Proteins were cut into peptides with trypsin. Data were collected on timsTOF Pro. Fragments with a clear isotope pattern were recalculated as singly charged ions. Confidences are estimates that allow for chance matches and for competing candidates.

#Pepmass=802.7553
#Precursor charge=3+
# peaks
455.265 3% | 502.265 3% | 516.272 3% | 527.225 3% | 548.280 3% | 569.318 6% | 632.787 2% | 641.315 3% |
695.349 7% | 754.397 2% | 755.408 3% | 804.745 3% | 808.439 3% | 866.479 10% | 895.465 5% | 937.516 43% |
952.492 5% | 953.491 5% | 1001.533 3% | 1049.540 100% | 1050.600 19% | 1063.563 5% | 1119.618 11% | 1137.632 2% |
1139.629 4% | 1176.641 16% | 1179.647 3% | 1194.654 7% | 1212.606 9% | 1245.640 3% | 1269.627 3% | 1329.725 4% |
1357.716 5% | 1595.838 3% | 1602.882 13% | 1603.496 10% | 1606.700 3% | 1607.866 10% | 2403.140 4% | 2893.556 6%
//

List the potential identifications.
M[Oxidation]IHELLLALSGYPGSIFTWNK (99%)

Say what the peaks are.
502.27 internal-PGSIF | 516.27 y(9)-18(2+) | 527.23 b(4) | 548.28 y(4) | 569.32 b(10)(2+) | 695.35 y(5) | 808.44 y(6) | 866.48 b(7) | 895.47 y(7) | 937.52 b(8) | 952.49 y(8) | 953.49 y(8) iso1 | 1049.54 y(9) | 1050.60 b(9) | 1119.62 b(10)-18 | 1137.63 b(10) | 1176.64 b(11)-18 | 1194.65 b(11) | 1212.61 y(10) | 1269.63 y(11) | 1329.73 a(12) | 1357.72 b(12)

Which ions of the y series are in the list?
y4, y5, y6, y7, y8, y9, y10 and y11.

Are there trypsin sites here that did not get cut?
Missed cleavages: none.

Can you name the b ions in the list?
b4, b7, b8, b9, b10, b11 and b12.

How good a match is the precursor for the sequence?
The expected m/z is 802.7557, making the error -0.5 ppm.